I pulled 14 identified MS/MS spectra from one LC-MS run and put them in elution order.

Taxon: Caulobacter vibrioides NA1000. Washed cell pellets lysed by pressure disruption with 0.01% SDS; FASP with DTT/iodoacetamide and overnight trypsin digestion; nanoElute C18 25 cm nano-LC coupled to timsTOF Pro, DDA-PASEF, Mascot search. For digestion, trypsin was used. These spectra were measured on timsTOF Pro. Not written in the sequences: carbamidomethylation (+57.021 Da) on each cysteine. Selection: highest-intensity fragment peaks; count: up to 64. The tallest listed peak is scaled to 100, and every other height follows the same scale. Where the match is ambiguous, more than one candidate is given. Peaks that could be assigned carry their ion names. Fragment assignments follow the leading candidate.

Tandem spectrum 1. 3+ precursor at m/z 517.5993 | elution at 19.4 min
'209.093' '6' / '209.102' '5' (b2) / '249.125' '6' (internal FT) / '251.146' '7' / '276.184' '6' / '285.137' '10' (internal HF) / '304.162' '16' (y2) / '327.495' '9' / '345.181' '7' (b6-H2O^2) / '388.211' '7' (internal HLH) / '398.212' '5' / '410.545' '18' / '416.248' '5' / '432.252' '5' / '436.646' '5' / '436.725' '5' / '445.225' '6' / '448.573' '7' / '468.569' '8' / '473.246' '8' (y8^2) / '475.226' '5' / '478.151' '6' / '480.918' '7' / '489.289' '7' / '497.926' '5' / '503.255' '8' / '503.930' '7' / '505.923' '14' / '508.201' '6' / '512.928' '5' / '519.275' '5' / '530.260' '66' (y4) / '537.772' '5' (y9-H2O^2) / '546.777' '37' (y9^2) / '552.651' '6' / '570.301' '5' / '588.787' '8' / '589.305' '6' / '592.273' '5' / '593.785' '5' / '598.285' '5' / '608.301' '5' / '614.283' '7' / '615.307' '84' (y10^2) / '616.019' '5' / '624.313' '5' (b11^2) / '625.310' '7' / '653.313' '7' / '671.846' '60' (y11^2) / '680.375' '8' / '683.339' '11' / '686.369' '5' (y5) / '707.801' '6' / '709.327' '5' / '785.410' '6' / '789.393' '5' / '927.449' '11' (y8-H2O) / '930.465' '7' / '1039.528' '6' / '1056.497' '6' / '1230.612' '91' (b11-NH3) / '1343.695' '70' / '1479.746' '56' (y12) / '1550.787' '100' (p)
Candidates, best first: {"AHLHFTTGRPEER": "secure"}
Modified residues: none; Precursor error: +0.7 ppm; Precursor neutral mass: 1549.776 Da

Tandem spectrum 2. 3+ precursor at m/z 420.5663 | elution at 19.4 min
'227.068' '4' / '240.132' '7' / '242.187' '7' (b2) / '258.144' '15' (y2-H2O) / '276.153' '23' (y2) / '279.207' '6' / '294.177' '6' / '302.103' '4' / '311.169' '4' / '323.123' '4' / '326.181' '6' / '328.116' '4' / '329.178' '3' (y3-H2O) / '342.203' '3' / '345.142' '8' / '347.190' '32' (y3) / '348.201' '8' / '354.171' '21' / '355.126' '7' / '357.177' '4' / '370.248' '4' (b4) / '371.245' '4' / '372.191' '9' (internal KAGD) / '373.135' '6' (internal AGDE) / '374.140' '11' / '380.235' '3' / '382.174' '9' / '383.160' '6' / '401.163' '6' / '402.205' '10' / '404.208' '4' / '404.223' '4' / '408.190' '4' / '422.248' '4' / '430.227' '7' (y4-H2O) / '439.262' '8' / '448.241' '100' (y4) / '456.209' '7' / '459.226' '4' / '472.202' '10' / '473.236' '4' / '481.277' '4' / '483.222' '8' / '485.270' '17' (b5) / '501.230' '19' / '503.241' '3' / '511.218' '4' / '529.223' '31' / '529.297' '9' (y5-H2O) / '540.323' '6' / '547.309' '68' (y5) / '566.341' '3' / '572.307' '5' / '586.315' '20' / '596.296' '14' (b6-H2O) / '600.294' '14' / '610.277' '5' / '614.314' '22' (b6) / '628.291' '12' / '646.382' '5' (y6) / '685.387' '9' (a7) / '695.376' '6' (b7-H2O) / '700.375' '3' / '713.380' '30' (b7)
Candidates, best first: {"LKAGDEVVTAEK": "secure"}
Modified residues: none; Precursor error: +0.1 ppm; Precursor neutral mass: 1258.677 Da

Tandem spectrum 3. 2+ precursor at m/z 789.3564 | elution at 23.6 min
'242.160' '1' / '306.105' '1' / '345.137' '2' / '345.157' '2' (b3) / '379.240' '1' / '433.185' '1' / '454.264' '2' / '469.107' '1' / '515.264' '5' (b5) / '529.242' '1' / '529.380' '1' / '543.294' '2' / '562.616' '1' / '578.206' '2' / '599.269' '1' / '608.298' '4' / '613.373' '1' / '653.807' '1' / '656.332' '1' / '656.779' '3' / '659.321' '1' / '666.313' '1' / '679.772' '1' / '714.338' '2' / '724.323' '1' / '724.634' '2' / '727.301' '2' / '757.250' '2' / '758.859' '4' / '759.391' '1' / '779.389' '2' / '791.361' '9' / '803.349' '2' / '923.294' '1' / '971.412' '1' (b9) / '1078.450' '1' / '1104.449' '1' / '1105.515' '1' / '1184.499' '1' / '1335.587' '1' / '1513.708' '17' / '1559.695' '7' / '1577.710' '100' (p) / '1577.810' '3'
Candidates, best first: {"AICIGPEDDM(+15.99)ERR": "probable"}
Modified residues: oxidation on M10; Precursor error: +0.6 ppm; Precursor neutral mass: 1576.698 Da

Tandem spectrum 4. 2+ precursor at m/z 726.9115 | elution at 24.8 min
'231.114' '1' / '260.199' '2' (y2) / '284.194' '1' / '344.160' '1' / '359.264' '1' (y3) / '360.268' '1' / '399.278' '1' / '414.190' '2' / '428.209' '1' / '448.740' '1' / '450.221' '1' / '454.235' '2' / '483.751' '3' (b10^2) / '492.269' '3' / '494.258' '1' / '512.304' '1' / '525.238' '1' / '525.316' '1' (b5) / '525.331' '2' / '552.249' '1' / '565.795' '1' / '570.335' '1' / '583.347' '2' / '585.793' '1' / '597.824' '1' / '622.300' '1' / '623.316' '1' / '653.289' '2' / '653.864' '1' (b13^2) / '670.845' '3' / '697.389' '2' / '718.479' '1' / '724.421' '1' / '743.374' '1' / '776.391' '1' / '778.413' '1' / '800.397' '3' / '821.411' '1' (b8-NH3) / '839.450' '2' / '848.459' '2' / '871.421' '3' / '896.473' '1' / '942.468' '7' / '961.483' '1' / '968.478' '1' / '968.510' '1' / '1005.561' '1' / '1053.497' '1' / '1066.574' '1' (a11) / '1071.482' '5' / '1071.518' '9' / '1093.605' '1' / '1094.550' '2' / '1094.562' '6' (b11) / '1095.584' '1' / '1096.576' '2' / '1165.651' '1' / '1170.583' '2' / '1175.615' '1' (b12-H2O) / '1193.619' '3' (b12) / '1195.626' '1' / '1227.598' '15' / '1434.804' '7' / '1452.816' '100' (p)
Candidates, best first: {"RPAVTPTDGAQVLK": "probable"}
Modified residues: none; Precursor error: -0.8 ppm; Precursor neutral mass: 1451.808 Da
Probably co-isolated: LIGVEAAGHGVSTDK (2+, m/z 727.39): y4 450.221, b6 583.347, y7 743.374, y8 800.397, y10 942.468, y12 1170.583, y13 1227.598

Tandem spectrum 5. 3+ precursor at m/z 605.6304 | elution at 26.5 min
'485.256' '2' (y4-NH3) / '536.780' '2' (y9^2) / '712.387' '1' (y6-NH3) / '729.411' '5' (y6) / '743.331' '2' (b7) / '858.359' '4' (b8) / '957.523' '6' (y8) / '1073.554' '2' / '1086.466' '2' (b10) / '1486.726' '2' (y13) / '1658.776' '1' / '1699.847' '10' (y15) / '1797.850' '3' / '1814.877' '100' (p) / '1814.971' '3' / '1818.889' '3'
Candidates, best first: {"DGRGEIDDIDNLGNRR": "probable"}
Modified residues: none; Precursor error: +1.5 ppm; Precursor neutral mass: 1813.869 Da

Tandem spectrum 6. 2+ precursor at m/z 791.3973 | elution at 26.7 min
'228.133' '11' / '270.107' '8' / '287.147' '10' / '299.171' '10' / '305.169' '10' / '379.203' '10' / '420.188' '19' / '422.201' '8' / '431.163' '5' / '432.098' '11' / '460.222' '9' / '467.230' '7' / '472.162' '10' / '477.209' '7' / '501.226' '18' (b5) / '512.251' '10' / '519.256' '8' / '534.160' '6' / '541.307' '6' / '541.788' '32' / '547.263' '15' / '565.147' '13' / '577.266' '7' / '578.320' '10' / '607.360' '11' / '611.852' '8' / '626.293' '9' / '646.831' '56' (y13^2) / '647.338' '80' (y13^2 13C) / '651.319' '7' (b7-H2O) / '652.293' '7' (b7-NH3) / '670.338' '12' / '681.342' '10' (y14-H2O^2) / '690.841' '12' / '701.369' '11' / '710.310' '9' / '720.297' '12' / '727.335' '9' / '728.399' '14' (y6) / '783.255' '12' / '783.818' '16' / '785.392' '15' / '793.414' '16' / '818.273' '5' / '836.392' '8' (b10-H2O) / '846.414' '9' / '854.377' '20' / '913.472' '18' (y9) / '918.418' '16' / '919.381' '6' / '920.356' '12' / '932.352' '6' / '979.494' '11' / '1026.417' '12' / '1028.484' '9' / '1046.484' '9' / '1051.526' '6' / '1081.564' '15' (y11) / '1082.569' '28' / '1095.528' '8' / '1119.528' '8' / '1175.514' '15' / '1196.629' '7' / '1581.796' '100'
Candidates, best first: {"TTSPNPAGGAPIVDER": "probable"}
Modified residues: none; Precursor error: +0.4 ppm; Precursor neutral mass: 1580.780 Da

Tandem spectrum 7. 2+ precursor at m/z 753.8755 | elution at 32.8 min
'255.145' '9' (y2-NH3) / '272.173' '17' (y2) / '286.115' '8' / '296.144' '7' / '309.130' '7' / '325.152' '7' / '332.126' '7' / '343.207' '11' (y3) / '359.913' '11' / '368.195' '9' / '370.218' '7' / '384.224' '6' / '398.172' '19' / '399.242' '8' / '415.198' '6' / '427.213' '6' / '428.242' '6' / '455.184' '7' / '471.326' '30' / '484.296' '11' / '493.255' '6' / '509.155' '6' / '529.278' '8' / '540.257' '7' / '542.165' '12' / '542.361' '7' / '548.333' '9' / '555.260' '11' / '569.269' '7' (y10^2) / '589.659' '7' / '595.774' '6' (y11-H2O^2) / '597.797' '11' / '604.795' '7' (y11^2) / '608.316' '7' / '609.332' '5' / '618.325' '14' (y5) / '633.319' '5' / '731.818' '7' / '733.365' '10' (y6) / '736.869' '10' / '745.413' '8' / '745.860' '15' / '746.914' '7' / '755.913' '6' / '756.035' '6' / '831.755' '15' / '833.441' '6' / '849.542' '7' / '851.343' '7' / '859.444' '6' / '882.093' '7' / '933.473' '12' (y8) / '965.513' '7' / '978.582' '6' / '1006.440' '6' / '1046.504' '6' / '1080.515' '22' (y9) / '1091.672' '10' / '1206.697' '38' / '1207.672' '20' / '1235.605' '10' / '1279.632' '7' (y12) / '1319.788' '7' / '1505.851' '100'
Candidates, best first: {"AGVAAGM(+15.99)SIDQFAPR": "secure"}
Modified residues: oxidation on M7; Precursor error: +4.5 ppm; Precursor neutral mass: 1505.736 Da

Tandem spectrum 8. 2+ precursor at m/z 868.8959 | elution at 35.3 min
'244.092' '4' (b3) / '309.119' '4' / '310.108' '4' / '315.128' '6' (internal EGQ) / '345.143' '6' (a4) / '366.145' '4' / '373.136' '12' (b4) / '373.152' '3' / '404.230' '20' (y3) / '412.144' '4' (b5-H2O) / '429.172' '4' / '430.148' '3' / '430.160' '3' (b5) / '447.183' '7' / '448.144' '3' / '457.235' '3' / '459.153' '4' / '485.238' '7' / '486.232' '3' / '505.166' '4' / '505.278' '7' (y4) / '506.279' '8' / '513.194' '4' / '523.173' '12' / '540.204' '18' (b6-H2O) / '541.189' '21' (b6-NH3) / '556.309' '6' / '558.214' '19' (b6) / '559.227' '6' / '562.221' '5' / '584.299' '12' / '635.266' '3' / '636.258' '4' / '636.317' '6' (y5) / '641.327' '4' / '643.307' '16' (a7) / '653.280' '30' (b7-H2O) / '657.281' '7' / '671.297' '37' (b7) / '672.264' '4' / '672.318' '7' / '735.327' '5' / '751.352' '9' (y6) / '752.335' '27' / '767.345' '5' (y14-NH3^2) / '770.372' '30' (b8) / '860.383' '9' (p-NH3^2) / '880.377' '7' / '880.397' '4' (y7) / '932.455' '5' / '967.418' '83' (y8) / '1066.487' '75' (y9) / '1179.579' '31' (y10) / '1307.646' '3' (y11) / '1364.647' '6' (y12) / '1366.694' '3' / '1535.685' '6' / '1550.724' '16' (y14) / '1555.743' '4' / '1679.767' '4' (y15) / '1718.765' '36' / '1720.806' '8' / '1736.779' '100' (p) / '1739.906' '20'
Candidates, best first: {"GEGEGQIVSEDMTWAK": "secure"}
Modified residues: none; Precursor error: +2.8 ppm; Precursor neutral mass: 1735.777 Da

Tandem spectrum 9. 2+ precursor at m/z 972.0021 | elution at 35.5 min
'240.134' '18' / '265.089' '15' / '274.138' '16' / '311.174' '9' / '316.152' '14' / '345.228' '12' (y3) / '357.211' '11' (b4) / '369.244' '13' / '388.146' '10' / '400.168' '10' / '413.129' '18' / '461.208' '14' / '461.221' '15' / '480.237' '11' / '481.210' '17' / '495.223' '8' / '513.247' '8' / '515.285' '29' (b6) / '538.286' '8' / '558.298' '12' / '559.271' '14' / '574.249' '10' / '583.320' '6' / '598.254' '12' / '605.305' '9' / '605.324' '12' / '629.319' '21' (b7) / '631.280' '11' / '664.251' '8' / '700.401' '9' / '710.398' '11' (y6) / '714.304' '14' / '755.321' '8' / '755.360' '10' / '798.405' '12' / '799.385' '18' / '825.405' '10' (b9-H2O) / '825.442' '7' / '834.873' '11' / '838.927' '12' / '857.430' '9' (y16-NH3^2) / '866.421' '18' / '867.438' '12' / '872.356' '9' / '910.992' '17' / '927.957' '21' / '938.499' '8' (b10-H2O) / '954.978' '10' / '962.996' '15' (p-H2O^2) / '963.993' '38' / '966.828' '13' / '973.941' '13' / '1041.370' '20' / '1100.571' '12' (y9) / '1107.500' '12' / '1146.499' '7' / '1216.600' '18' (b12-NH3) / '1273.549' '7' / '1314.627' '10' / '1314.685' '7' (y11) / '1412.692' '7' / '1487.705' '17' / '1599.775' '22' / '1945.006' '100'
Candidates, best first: {"VLGSSANVDLYNHDLIGR": "probable"}
Modified residues: none; Precursor error: -0.6 ppm; Precursor neutral mass: 1941.990 Da

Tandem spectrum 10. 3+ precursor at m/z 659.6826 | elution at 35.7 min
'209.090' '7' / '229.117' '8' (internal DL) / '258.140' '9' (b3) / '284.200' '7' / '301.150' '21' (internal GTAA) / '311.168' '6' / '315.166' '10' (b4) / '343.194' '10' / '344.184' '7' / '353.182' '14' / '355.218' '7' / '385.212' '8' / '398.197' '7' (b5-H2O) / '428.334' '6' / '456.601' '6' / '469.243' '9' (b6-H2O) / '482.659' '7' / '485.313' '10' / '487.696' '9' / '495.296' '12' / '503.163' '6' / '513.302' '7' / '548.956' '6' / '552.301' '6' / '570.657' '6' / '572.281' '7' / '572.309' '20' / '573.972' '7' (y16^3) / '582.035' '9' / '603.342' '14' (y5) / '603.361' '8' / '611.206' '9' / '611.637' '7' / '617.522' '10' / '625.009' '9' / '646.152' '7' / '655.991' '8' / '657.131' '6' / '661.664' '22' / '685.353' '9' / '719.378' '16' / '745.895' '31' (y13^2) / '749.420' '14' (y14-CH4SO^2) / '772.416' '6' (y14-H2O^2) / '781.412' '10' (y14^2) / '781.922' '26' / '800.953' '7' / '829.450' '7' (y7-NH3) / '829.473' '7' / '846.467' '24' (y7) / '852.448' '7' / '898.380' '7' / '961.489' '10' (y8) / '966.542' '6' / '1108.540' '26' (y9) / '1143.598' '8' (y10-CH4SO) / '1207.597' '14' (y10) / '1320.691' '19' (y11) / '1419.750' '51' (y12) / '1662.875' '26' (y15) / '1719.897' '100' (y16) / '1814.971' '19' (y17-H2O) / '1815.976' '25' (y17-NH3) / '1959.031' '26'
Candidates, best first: {"SGLGTAAVIVM(+15.99)DKDTDLVR": "secure"}
Modified residues: oxidation on M11; Precursor error: +0.6 ppm; Precursor neutral mass: 1976.026 Da

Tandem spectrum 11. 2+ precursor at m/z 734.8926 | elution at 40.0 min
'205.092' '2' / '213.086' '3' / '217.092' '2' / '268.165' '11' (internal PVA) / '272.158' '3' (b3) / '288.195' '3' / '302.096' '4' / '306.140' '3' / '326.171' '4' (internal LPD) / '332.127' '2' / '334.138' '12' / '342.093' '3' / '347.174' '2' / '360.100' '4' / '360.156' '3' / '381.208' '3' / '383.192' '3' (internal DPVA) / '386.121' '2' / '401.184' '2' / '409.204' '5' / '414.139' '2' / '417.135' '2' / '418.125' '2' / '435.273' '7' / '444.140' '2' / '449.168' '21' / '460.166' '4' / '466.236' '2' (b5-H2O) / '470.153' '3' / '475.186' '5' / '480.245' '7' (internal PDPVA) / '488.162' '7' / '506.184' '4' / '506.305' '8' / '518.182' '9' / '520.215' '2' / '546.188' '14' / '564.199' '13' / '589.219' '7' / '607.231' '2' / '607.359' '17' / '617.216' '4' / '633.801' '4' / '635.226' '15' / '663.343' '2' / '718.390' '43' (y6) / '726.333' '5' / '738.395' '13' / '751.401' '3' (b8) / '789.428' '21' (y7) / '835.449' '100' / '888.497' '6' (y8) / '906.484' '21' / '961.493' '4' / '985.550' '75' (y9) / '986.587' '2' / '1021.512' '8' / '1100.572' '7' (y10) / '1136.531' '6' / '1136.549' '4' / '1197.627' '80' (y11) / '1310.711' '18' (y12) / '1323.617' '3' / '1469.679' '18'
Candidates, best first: {"SALPDPVAPFAVER": "secure"}
Modified residues: none; Precursor error: -1.0 ppm; Precursor neutral mass: 1467.771 Da
Probably co-isolated: FGEDDAPMTAFIR (2+, m/z 735.34): b3 334.138, y3 435.273, b4 449.168, b5 564.199, y5 607.359, y6 738.395, y7 835.449, y8 906.484, y9 1021.512, y10 1136.549

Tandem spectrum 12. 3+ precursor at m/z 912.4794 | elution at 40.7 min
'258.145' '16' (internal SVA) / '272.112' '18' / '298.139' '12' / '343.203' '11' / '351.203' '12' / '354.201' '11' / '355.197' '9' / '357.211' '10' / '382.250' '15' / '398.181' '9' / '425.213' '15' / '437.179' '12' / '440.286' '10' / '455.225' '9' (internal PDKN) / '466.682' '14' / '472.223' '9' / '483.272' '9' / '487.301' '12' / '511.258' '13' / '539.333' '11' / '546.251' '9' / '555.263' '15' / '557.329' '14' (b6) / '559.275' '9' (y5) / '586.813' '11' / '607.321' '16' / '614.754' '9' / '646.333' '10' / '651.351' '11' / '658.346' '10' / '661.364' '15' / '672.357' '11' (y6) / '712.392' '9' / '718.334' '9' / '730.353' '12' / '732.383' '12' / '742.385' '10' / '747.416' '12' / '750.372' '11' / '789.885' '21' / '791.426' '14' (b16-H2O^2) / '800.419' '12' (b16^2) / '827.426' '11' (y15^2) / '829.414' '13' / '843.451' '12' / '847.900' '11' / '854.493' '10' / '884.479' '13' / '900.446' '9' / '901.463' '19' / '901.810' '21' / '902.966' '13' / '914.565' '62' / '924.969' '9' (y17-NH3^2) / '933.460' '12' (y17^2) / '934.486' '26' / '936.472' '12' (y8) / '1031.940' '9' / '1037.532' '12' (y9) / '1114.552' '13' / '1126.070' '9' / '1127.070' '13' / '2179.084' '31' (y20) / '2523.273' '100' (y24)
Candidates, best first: {"VISSVAELAPDKNGFAVTYTLEEGPK": "probable"}
Modified residues: none; Precursor error: +3.6 ppm; Precursor neutral mass: 2734.416 Da

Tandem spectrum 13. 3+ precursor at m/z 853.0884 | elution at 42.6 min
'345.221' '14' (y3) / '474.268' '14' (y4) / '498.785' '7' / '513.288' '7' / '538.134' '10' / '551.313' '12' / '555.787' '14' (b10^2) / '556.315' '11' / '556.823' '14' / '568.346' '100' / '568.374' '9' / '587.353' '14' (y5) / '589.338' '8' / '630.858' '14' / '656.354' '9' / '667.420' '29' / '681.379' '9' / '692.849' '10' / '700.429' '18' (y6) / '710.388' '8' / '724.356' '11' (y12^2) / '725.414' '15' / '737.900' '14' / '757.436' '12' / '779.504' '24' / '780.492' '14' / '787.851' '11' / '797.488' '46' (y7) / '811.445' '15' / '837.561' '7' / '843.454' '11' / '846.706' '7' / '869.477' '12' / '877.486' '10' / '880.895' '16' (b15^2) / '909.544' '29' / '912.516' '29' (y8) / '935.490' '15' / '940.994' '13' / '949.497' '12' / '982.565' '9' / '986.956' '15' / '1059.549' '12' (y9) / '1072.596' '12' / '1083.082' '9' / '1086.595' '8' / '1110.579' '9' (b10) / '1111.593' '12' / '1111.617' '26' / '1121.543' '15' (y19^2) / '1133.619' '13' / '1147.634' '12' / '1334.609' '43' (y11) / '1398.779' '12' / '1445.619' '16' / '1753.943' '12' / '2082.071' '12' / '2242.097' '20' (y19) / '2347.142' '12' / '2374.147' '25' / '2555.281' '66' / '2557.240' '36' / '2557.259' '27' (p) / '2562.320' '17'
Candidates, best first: {"AIMPVHLYGQICDM(+15.99)DPILEVAR": "probable"}
Modified residues: oxidation on M14; Precursor error: -4.1 ppm; Precursor neutral mass: 2556.243 Da

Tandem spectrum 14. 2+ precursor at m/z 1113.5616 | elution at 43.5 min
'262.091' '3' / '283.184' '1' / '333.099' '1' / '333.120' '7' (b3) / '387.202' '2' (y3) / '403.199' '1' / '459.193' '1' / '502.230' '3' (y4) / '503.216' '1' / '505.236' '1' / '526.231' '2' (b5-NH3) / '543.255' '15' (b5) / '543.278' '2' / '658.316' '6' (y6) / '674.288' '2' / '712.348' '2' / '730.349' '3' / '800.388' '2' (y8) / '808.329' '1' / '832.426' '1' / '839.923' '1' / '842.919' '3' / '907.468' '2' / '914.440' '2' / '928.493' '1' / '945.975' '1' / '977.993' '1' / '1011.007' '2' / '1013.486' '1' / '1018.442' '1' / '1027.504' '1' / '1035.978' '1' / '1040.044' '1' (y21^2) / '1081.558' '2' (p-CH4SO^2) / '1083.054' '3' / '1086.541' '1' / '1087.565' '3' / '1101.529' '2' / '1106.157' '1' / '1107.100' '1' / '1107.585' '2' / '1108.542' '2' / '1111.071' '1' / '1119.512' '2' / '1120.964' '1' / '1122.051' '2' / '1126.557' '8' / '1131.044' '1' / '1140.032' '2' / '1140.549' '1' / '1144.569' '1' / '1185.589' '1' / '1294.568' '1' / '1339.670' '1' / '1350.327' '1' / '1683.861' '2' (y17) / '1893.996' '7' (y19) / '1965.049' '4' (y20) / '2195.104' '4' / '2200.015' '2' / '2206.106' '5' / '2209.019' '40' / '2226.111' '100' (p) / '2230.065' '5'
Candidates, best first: {"M(+15.99)NAPIPASSLSILDAAGVDPDR": "probable"}
Modified residues: oxidation on M1; Precursor error: +4.0 ppm; Precursor neutral mass: 2225.109 Da